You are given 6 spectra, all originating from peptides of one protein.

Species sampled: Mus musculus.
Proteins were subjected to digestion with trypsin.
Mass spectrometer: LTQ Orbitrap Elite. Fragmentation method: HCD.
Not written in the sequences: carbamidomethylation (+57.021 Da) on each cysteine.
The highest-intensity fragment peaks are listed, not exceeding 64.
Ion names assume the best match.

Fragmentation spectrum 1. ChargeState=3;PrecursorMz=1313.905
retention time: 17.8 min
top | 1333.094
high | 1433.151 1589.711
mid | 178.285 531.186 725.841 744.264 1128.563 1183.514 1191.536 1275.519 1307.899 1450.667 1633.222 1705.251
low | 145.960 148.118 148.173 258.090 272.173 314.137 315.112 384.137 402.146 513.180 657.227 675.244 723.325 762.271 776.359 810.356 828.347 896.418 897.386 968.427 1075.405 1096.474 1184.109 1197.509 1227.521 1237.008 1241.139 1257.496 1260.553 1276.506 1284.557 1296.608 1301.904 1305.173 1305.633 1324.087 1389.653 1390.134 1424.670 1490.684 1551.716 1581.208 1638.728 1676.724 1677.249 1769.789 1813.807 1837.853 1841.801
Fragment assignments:
258.090 → b2
272.173 → y2
314.137 → int(PTD)
315.112 → b3
384.137 → b4-H2O
402.146 → b4
513.180 → b5-H2O
531.186 → b5
657.227 → b7-H2O
675.244 → b7
723.325 → y6
725.841 → y14++
744.264 → b8-H2O
762.271 → b8
776.359 → y15++
810.356 → y7
897.386 → y8
968.427 → y9
1075.405 → b11
1096.474 → y10
1183.514 → y11
1191.536 → y23++
1237.008 → b25-NH3++
1257.496 → b13-H2O
1260.553 → y38+++
1275.519 → b13
1284.557 → y25++
1296.608 → y12
1307.899 → precursor-H2O+++
1324.087 → y26-H2O++
1333.094 → y26++
1389.653 → y27++
1424.670 → y28-NH3++
1433.151 → y28++
1450.667 → y14
1490.684 → y29++
1551.716 → y15
1581.208 → y31-NH3++
1589.711 → y31++
1633.222 → y32++
1638.728 → y16
1676.724 → y33++
1705.251 → y34++
1769.789 → y35++
1837.853 → y18
1841.801 → y37++
Ranking:
- CPGSEGSSPTDSIPGEGSREDQASTPGLSQASSGSCFPR | 98%

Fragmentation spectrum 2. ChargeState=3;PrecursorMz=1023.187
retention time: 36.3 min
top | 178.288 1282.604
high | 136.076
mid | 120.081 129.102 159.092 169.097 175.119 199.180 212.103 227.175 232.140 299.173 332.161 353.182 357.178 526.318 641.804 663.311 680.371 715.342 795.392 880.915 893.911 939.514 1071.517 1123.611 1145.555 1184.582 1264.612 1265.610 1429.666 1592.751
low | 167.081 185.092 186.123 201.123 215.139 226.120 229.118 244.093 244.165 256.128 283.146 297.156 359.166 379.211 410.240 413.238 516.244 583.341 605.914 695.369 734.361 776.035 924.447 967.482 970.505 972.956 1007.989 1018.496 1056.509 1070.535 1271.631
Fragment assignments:
120.081 → immonium F
136.076 → immonium Y
167.081 → int(PS-H2O)
169.097 → int(AP)
175.119 → y1
185.092 → int(PS)
199.180 → a2
201.123 → int(DI-CO)
212.103 → int(PN)
215.139 → int(TL)
227.175 → b2
229.118 → int(DI)
232.140 → y2
244.093 → int(QD)
256.128 → int(APS)
299.173 → int(GLQ)
332.161 → int(PAY)
353.182 → int(APSP)
357.178 → int(LQD)
379.211 → y3
413.238 → int(LEAV)
516.244 → int(PSPAY)
526.318 → b5
583.341 → b6
641.804 → y11++
663.311 → int(PSPAYF)
680.371 → y6
715.342 → y12++
795.392 → y7
880.915 → y15++
924.447 → y8
939.514 → b9
972.956 → y17++
1056.509 → y19-NH3++
1071.517 → y9
1264.612 → y11-H2O
1265.610 → y11-H2O isotope
1271.631 → y23++
1282.604 → y11
1429.666 → y12
1592.751 → y13
Ranking:
- ILEAVGLQDIAPSPAYFPNFEDSTLFGR | 99%

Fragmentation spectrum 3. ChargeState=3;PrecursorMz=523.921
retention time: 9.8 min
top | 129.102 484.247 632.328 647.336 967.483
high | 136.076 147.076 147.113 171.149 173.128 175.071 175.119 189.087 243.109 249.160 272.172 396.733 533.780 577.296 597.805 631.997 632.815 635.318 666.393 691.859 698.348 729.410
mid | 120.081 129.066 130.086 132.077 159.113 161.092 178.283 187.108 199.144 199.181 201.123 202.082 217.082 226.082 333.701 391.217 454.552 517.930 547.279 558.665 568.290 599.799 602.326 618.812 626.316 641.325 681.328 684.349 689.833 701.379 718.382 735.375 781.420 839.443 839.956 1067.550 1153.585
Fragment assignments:
129.102 → y1-H2O
130.086 → y1-NH3
136.076 → immonium Y
147.076 → a2
147.113 → y1
175.071 → b2
333.701 → y5++
391.217 → y6++
484.247 → y8++
533.780 → y9++
568.290 → y10-H2O++
577.296 → y10++
632.815 → y11-NH3++
641.325 → y11++
666.393 → y5
689.833 → y12-NH3++
698.348 → y12++
781.420 → y6
967.483 → y8
1153.585 → y10
Ranking:
- SSNQSVGEDSYLRK | 99%

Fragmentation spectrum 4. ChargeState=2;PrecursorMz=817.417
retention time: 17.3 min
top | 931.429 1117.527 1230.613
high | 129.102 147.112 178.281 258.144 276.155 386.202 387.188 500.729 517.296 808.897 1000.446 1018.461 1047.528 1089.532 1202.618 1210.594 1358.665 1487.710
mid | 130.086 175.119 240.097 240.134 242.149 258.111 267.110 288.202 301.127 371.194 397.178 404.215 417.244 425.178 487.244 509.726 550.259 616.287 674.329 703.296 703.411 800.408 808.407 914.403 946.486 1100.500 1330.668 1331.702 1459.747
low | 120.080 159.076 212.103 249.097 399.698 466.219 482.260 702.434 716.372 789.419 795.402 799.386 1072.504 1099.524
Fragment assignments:
129.102 → y1-H2O
130.086 → y1-NH3
147.112 → y1
242.149 → int(LQ)
258.144 → y2-H2O
276.155 → y2
371.194 → int(LQE)
386.202 → y3-H2O
387.188 → y3-NH3
399.698 → b7-H2O++
404.215 → y3
466.219 → b8++
487.244 → b4
500.729 → b9-H2O++
517.296 → y4
550.259 → b10-H2O++
616.287 → b5
799.386 → b7-NH3
800.408 → y7-H2O
808.407 → precursor-H2O++
808.897 → precursor-NH3++
914.403 → b8-NH3
931.429 → b8
1000.446 → b9-H2O
1018.461 → b9
1089.532 → a10
1099.524 → b10-H2O
1100.500 → b10-NH3
1117.527 → b10
1202.618 → a11
1230.613 → b11
1330.668 → a12
1358.665 → b12
1487.710 → b13
Ranking:
- RMAQESLDSVLQEK | 99%

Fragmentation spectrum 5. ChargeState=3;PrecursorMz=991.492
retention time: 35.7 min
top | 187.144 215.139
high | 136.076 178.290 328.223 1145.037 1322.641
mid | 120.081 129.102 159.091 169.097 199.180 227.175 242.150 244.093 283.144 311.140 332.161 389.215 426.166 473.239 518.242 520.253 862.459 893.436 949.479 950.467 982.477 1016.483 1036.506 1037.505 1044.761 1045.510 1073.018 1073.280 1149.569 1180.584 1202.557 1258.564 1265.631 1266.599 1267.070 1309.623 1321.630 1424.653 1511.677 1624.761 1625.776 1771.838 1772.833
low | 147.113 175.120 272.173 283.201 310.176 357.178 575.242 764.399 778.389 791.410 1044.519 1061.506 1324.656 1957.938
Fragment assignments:
120.081 → immonium F
129.102 → y1-H2O
136.076 → immonium Y
147.113 → y1
159.091 → immonium W
169.097 → int(PA)
187.144 → a2
199.180 → int(LL-CO)
215.139 → b2
227.175 → int(LL)
242.150 → int(LQ)
244.093 → int(QD)
310.176 → y2
328.223 → b3
332.161 → int(PAY)
357.178 → int(LQD)
473.239 → y3
518.242 → int(PAYW)
764.399 → y5
778.389 → int(PAYWFL)
893.436 → y6
1145.037 → y18++
1180.584 → y9
1202.557 → y19++
1266.599 → y20++
1309.623 → y10
1424.653 → y11
1511.677 → y12
1624.761 → y13
1625.776 → y13 isotope
1771.838 → y14
1772.833 → y14 isotope
1957.938 → y15
Ranking:
- TLLLQDPAYWFLSDESSLEYKYYK | 99%
Probable second peptide in the scan: YFDSFGDLSSASAIMGNAK (2+, m/z 990.95): b2 311.140, y4 389.215, b3 426.166, y5 520.253, y8 791.410, y10 949.479, y11 1036.506

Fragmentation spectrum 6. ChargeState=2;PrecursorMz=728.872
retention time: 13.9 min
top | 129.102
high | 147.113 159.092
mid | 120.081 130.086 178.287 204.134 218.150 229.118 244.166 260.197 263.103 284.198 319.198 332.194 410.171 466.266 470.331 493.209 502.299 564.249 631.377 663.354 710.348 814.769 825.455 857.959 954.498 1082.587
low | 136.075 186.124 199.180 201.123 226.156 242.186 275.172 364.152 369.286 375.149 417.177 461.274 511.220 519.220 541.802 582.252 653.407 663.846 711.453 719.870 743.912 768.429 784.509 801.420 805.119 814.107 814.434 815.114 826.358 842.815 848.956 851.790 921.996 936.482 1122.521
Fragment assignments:
129.102 → y1-H2O
130.086 → y1-NH3
147.113 → y1
159.092 → immonium W
186.124 → y2-H2O
204.134 → y2
375.149 → b3
461.274 → y5
541.802 → y11++
631.377 → y7
663.354 → y13++
719.870 → precursor-H2O++
768.429 → y8
825.455 → y9
826.358 → b7
936.482 → y10-H2O
954.498 → y10
1082.587 → y11
1122.521 → b11-H2O
Ranking:
- MGWKEGHGLGSLGK | 99%

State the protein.
SURP and G-patch domain-containing protein 2 (Sugp2, Q8CH09).

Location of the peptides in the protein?
RMAQESLDSVLQEK (5-18), SSNQSVGEDSYLRK (89-102), ILEAVGLQDIAPSPAYFPNFEDSTLFGR (488-515), TLLLQDPAYWFLSDESSLEYKYYK (591-614), CPGSEGSSPTDSIPGEGSREDQASTPGLSQASSGSCFPR (897-935), MGWKEGHGLGSLGK (1007-1020).

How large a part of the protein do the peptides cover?
A total of 133 of 1067 residues (12%).